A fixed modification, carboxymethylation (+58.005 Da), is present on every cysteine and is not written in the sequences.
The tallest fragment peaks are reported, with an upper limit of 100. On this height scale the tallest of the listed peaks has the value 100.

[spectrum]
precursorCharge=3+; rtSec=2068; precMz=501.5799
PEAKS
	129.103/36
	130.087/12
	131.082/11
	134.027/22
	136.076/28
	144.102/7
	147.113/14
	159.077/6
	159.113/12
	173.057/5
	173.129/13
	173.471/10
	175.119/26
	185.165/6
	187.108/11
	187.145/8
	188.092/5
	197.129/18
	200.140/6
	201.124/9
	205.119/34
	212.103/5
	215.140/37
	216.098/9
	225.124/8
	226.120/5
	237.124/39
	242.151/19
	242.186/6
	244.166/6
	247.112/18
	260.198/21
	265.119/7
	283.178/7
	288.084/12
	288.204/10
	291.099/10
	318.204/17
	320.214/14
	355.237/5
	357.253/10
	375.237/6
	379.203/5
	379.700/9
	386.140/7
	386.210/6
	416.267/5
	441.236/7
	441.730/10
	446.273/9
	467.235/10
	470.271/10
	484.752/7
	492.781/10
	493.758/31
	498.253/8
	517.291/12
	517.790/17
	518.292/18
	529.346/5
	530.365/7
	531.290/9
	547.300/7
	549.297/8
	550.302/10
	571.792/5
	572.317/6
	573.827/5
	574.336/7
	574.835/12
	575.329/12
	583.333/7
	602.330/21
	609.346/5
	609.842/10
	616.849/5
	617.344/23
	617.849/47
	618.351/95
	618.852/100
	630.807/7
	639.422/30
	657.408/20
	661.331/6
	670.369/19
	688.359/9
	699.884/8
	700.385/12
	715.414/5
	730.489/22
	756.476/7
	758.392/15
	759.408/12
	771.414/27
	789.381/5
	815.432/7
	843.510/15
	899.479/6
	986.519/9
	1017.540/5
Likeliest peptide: ELCLSQTSHASLR
Probability correct: 0.99
Modifications: only the fixed ones
Elemental formula: C61H103N19O23S
Precursor error: -1.1 ppm
Intensity explained: 18%
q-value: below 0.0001
Stretches of unproven order: E1-L2
Explained peaks:
ion	m/z
y1	175.119
y2	288.204
y3	375.237
y4	446.273
y5	583.333
y6	670.369
y7	771.414
y7^2+	386.210
y8	899.479
y9	986.519
y9^2+	493.758
y10^2+	550.302
y11^2+	630.807
y8-H2O^2+	441.236
y8-NH3^2+	441.730
y9-H2O^2+	484.752
b2-H2O	225.124
b3-H2O	386.140
a2	215.140

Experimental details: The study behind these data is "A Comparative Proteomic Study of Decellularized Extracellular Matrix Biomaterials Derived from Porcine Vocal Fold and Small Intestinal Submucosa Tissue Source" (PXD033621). Source organism: Sus scrofa. Experimental condition: material: vocal fold; treatment: decellularized. The peptides result from digestion with trypsin. Which instrument? Orbitrap Fusion.